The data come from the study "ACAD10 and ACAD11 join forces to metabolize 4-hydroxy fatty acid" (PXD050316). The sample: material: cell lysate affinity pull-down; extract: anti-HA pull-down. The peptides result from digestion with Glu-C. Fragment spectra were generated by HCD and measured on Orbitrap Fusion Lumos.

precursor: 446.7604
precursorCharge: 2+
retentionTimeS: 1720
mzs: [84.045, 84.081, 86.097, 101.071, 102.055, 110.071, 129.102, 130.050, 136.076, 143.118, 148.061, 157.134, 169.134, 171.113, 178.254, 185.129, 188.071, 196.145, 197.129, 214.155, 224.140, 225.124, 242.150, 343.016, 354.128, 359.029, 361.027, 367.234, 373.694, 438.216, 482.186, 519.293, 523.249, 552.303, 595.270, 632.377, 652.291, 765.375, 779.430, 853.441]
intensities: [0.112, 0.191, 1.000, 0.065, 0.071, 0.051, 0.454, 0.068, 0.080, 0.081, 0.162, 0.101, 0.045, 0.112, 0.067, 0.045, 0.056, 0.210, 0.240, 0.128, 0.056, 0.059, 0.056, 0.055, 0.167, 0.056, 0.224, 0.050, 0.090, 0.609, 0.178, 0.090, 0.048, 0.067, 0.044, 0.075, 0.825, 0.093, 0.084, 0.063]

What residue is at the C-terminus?
E, glutamate.

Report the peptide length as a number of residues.
Its length is 8 residues.

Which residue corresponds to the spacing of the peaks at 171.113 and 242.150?
The gap equals 71.037 and corresponds to alanine (A), which has a residue mass of 71.037.

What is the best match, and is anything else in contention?
IGAVKYLE 98%

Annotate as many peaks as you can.
immonium E-H2O (84.045); immonium K-NH3 (84.081); immonium L/I (86.097); immonium E (102.055); y1-H2O (130.050); immonium Y (136.076); a2 (143.118); y1 (148.061); b2 (171.113); a3 (214.155); b3-H2O (224.140); b3 (242.150); y4 (552.303); b6 (632.377); y7 (779.430)

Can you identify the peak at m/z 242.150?
The peak at m/z 242.150 is the ion b3, which here means the first 3 residues (IGA), charge 1+.

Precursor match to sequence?
The theoretical m/z is 446.7606, which gives an error of -0.4 ppm.